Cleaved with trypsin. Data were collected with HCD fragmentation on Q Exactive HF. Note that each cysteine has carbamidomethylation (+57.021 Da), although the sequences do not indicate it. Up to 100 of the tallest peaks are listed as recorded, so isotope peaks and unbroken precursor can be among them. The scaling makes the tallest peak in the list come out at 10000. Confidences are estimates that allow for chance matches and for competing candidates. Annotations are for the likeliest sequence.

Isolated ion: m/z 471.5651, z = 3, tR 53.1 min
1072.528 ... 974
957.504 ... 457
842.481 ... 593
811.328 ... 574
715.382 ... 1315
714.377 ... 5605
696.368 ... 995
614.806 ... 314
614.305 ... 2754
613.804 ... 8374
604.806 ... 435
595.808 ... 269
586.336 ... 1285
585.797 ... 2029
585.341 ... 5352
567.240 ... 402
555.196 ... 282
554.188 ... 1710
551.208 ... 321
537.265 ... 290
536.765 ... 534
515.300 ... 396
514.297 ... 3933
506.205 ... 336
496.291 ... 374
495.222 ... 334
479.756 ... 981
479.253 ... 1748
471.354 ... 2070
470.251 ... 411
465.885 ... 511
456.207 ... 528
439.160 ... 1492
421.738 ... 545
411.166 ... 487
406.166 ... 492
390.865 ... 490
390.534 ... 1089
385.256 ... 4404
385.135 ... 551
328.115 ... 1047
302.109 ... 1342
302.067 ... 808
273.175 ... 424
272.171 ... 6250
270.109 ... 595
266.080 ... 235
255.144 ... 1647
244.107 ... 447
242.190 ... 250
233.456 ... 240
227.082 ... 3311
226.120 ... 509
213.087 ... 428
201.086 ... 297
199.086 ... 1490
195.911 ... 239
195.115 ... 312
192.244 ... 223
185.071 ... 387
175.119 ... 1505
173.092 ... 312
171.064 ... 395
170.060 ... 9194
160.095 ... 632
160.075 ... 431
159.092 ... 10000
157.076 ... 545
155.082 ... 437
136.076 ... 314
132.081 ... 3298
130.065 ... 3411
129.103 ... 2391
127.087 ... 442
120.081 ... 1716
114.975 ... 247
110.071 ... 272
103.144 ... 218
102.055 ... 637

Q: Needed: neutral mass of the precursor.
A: Result 1411.673 Da; calc: (m/z − 1.00728) × 3.

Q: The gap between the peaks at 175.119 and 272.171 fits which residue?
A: The residue mass of proline (P) is 97.053, which matches the gap of 97.052.

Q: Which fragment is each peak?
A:
| m/z | ion |
|---|---|
| 175.119 | y1 |
| 272.171 | y2 |
| 385.256 | y3 |
| 514.297 | y4 |
| 585.341 | y5 |
| 714.377 | y6 |
| 842.481 | y7 |
| 421.738 | y7^2+ |
| 957.504 | y8 |
| 479.253 | y8^2+ |
| 1072.528 | y9 |
| 536.765 | y9^2+ |
| 390.534 | y10^3+ |
| 613.804 | y11^2+ |
| 244.107 | b2 |
| 255.144 | y2-NH3 |
| 496.291 | y4-H2O |
| 696.368 | y6-H2O |
| 604.806 | y11-H2O^2+ |
| 811.328 | b7-NH3 |
| 406.166 | b7-NH3^2+ |
| 506.205 | b9-NH3^2+ |
| 465.885 | parent-NH3^3+ |
| 127.087 | internal GP-CO |
| 155.082 | internal GP |
| 173.092 | internal EA-CO |
| 201.086 | internal EA |
| 213.087 | internal PD |
| 270.109 | internal GPD |
| 328.115 | internal PDD |
| 385.135 | internal GPDD |
| 456.207 | internal PDDK |
| 102.055 | imm E |
| 159.092 | imm W |
| 160.095 | imm W iso1 |
| 273.175 | y2 iso1 |
| 390.865 | y10^3+ iso1 |
| 479.756 | y8^2+ iso1 |
| 515.300 | y4 iso1 |
| 537.265 | y9^2+ iso1 |
| 614.305 | y11^2+ iso1 |
| 614.806 | y11^2+ iso2 |
| 715.382 | y6 iso1 |

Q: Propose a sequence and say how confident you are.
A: WGPDDKEAEIPR (0.99)